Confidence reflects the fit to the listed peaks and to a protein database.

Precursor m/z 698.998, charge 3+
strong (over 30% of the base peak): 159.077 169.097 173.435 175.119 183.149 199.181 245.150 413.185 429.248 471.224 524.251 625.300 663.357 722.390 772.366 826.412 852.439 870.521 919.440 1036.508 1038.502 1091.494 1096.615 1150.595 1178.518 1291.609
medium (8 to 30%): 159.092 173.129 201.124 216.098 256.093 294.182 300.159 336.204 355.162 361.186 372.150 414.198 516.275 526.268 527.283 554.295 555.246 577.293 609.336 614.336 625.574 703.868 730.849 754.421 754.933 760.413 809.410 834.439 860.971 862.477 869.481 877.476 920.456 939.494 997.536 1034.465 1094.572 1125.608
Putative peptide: SSQSVFPALSGDFFTYADR
Probability correct: 99%
Modifications: none; Monoisotopic mass: 2093.9694 Da; From protein: Alpha-mannosidase 2 (Man2a1, P27046); Position in protein: 480-498; Order not shown by the fragments: S1-A8, A17-D18
Identified fragments: y5 = 625.30, y10 = 1178.52, y9 = 1091.49, y6 = 772.37, y4 = 524.25, y1 = 175.12, y7 = 919.44, b5-H2O = 471.22, internal FPAL = 429.25, y11 = 1291.61, y7 isotope = 920.46, y3 = 361.19, y8 = 1034.47, b4-H2O = 372.15

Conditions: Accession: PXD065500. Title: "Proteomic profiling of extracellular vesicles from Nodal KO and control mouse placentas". The sample is from Mus musculus. Protease: trypsin. Instrument = Orbitrap Fusion.